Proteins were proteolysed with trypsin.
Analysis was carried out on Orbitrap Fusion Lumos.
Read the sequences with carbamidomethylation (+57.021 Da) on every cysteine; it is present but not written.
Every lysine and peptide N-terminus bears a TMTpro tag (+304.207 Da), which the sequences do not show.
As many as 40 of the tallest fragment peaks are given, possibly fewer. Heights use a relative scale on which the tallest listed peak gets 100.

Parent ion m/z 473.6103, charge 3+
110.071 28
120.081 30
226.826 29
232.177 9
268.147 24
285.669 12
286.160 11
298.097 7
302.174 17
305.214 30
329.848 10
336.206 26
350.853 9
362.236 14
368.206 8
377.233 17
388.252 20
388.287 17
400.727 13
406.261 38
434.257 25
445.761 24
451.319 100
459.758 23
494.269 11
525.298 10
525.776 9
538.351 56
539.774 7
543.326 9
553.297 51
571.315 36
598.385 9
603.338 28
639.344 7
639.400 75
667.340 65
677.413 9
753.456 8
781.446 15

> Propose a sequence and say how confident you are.
TM[Oxidation]NITSK
Probability correct: 99%
Other candidates: none

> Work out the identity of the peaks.
y1 451.319 | y2 538.351 | y3 639.400 | b1 406.261 | b2 553.297 | b3 667.340 | b3-CH4SO 603.338 | a2 525.298 | a3 639.344 | intact tag 305.214

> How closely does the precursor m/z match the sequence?
Taking 473.6105 as the calculated m/z, the error equals -0.4 ppm.

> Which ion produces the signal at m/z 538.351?
Assignment for m/z 538.351: y2, i.e. the last 2 residues (SK), charge 1+.

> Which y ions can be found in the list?
y1, y2 and y3.